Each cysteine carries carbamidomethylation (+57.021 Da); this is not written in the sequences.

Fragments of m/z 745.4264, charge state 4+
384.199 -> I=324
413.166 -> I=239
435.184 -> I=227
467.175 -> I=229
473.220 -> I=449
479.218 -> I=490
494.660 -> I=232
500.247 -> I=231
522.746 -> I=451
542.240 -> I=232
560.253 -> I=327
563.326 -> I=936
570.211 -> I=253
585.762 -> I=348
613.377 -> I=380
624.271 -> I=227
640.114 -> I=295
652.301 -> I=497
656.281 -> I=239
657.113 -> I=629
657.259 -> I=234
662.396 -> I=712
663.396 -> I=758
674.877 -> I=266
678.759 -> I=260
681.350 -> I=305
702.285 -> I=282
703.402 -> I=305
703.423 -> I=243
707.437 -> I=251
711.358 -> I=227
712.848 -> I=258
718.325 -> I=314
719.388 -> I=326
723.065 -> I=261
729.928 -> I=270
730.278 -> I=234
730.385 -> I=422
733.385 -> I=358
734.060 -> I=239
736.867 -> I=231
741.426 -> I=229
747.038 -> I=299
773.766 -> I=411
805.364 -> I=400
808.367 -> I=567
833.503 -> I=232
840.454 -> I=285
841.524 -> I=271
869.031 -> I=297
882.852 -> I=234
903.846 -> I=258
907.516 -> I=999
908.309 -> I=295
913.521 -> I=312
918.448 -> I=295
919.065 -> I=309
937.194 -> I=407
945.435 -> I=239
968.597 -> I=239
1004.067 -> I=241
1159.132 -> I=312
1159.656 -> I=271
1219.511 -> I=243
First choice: GILAAHVPTLQVLRPGLVVVHAEDGTTSK
Estimated probability: 60%
Observed mass: 2977.676 Da
Fragment annotation: 473.220 y9++, 522.746 y10++, 563.326 b6, 662.396 b7, 678.759 b20+++, 741.426 b8-H2O, 808.367 y8, 869.031 b17++, 945.435 y9, 1159.132 y22++

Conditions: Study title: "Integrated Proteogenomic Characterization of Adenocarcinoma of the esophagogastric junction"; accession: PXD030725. In terms of species, the sample is from Homo sapiens. The sample: material: esophagogastric junction tissue. The digesting enzyme was trypsin. Run on autoflex.